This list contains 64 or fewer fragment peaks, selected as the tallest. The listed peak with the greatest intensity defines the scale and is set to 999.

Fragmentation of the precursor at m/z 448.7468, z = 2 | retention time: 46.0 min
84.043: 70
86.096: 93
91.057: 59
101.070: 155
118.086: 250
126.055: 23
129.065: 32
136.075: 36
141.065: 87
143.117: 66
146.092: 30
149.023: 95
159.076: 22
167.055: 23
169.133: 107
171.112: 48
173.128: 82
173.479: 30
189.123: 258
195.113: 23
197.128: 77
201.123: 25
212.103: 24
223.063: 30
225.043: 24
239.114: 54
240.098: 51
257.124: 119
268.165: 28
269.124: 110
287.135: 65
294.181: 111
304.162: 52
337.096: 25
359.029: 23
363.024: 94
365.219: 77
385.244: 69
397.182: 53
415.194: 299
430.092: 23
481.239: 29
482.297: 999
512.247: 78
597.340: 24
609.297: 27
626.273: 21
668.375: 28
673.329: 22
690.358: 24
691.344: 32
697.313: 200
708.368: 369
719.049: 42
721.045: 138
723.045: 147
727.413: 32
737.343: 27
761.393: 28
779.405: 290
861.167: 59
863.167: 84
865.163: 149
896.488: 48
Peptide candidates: {"GTQQPPVAV": "near certain, 99%"}
Mods: none | Chemical formula: C39H65N11O13 | Monoisotopic mass: 895.4763 Da | Mass error: +3.0 ppm | Matched intensity: 66% | Cleavages seen: 7 of 8 | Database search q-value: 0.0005 | Protein: AT-rich interactive domain-containing protein 1B (ARID1B, Q8NFD5) | Species: Homo sapiens | Stretches of unproven order: G1-T2
Annotated peaks:
ion	m/z
imm. Q-NH3	84.043
imm. Q	101.070
y1	118.086
b2-H2O	141.065
b2	159.076
internal PV-CO	169.133
y2-H2O	171.112
y2	189.123
internal PP	195.113
internal PV	197.128
internal QQ	257.124
internal PVA	268.165
b3-H2O	269.124
b3	287.135
internal PPV	294.181
internal PPVA	365.219
y4	385.244
b4-H2O	397.182
b4	415.194
y5	482.297
b5	512.247
b6	609.297
b7-H2O	690.358
b7-NH3	691.344
b7	708.368
b8-H2O	761.393
b8	779.405
p	896.488

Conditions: The biological material was derived from Homo sapiens. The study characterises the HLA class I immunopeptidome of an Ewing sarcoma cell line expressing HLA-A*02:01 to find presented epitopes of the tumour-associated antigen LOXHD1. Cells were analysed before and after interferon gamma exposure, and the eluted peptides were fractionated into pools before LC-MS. Experimental condition: run type: fraction series; strain: SK-N-MC expressing HLA-A*02:01; material: cells; health: Ewing sarcoma; treatment: untreated; extract: HLA class I peptides (bb7.2 immunoprecipitation); fraction: 2. The experiment did not involve protease digestion of the sample. Mass spectrometer: Orbitrap Fusion.